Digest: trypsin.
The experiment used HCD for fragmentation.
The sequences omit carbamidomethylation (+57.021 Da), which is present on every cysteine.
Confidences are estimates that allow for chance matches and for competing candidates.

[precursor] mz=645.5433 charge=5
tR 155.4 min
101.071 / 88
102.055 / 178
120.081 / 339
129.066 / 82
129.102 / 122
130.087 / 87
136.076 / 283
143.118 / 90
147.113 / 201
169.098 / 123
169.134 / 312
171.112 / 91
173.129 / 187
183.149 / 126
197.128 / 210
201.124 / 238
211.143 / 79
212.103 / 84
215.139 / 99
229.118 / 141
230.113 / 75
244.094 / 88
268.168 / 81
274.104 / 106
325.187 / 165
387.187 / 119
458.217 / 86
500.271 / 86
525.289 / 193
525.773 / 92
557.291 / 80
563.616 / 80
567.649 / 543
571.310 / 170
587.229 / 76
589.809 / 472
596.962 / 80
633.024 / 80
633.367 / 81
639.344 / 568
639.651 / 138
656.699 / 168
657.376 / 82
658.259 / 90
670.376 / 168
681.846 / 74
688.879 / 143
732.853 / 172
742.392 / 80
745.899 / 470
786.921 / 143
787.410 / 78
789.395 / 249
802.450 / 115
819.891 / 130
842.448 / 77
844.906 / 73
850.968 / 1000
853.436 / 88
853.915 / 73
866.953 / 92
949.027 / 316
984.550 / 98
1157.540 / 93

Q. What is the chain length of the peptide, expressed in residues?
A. 30 residues long.

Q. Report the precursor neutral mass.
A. It is 3222.680 Da, since (m/z − 1.00728) × 5 gives that value.

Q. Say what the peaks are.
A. y15++ 850.97, y11++ 639.34, y15+++ 567.65, y10++ 589.81, y13++ 745.90, y17++ 949.03, int PV-CO 169.13, b2 201.12, int PV 197.13, y1 147.11, y9++ 525.29, a2 173.13, imm E 102.06, b6 571.31, y18+++ 656.70, b7 670.38, int PLN 325.19, y12++ 688.88, int VE 229.12, int PL-CO 183.15, int AP 169.10, y1-H2O 129.10, b4 387.19, y14++ 802.45, int SDA 274.10, y18++ 984.55, b11 1157.54, int AV 171.11, int AV-CO 143.12, int DQ 244.09, imm Q 101.07, y1-NH3 130.09, b5 500.27, int VAP 268.17, y17+++ 633.02, int PL 211.14, y15-NH3++ 842.45

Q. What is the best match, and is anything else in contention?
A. LSDALAVEDDQVAPVPLNVVETSSSVRERK
Conf.: firm

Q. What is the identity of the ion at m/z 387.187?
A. m/z 387.187 = b4; the first 4 residues (LSDA), charge 1+.

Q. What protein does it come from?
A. Kinectin (KTN1, Q86UP2), residues 86 to 115.

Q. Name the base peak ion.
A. m/z 850.968 is assigned as y15++, that is, the last 15 residues (PLNVVETSSSVRERK), charge 2+.